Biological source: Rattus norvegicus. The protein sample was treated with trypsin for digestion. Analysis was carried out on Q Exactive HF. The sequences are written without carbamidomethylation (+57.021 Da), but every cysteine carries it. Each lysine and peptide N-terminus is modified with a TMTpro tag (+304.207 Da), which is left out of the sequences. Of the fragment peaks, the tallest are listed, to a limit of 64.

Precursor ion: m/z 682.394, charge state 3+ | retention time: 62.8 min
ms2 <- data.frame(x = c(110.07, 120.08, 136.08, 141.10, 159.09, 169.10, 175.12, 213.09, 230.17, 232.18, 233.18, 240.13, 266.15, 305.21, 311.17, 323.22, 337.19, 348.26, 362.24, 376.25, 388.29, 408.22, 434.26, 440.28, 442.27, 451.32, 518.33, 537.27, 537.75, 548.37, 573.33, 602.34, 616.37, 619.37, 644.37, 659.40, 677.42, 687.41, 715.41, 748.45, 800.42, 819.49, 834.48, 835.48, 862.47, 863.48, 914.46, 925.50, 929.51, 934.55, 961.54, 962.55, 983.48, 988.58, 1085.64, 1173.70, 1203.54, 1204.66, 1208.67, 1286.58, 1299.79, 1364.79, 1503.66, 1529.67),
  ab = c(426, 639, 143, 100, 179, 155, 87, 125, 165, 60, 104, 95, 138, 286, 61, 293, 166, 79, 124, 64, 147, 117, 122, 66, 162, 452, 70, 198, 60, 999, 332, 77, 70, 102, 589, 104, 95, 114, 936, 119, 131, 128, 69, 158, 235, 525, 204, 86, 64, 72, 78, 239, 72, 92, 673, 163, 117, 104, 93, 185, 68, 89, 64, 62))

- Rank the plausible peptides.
  GPNAAFVPPAAAEPK
Probability: 99%

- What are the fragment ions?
  120.08 → F immonium
141.10 → internal-PA-CO
169.10 → internal-PA
240.13 → internal-PAA
266.15 → internal-PPA
305.21 → intact tag
311.17 → internal-PAAA
337.19 → internal-PPAA
362.24 → b1
408.22 → internal-PPAAA
451.32 → y1
537.27 → internal-PPAAAE
548.37 → y2
573.33 → b3
616.37 → a4
644.37 → b4
659.40 → y3-H2O
677.42 → y3
687.41 → a5
715.41 → b5
748.45 → y4
819.49 → y5
834.48 → a6
862.47 → b6
961.54 → b7
1208.67 → b10-H2O

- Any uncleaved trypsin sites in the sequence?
  No missed cleavages.

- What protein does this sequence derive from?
  Proto-oncogene tyrosine-protein kinase Src (Src, Q9WUD9), residues 48 to 62.

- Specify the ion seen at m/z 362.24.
  The peak at m/z 362.24 is b1: the first residue (G), charge 1+.